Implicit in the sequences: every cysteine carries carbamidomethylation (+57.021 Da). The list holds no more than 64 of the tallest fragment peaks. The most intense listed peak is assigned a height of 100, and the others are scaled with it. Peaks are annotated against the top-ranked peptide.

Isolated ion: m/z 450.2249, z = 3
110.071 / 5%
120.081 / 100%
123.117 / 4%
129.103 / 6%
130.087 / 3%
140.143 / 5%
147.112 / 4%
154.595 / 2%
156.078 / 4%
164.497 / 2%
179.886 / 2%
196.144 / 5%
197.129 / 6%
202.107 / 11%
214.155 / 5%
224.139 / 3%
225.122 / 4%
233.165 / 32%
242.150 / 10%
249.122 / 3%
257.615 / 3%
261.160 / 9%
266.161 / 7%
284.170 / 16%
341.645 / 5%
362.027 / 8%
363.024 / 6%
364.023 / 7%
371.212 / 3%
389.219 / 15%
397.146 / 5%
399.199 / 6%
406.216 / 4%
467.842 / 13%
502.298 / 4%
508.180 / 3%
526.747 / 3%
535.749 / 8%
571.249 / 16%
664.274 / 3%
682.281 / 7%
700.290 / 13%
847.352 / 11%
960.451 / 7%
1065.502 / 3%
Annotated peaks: imm H 110.071; imm F 120.081; y1-H2O 129.103; y1-NH3 130.087; y1 147.112; LQ-CO internal 214.155; a2 233.165; LQ internal 242.150; y4^2 257.615; b2 261.160; y2-H2O 266.161; y2 284.170; y6-H2O^2 341.645; b3-H2O 371.212; b3 389.219; y3 399.199; b4 502.298; y9-H2O^2 535.749; y5 571.249; y6-H2O 682.281; y6 700.290; y7 847.352; y8 960.451; b9 1065.502
Sequences that fit:
1. FLQLFEGDDHK (0.99)
Mods: none; Formula: C62H89N15O19; Calculated mass: 1347.6459 Da; Mass error: +5.1 ppm; Share of listed intensity explained: 74%; Bonds covered: 9 of 10; Species: Homo sapiens; Measured neutral mass: 1347.653 Da; Cleavage: one end was not made by the enzyme; Residues whose order the peaks leave open: F1-L2

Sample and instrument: The sample material stems from Homo sapiens. Digest: trypsin. Instrument used: Q Exactive. Fragmentation used: HCD.